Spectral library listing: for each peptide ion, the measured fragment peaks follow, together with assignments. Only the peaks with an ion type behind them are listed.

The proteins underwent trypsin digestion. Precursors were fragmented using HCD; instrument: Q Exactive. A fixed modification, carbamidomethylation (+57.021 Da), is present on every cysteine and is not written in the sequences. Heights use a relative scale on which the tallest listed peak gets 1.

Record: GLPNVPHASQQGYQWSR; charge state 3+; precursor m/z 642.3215
136.076	1.000 [Imm-Y]
143.118	0.660 [a2]
175.119	0.257 [y1]
311.172	0.158 [PNV internal]
448.230	0.190 [y3]
576.290	0.171 [y4]
722.840	0.179 [y12++]
796.375	0.341 [y6]
924.432	0.150 [y7]
1139.525	0.256 [y9]
1210.562	0.279 [y10]
1444.680	0.160 [y12]
Conf.: very strong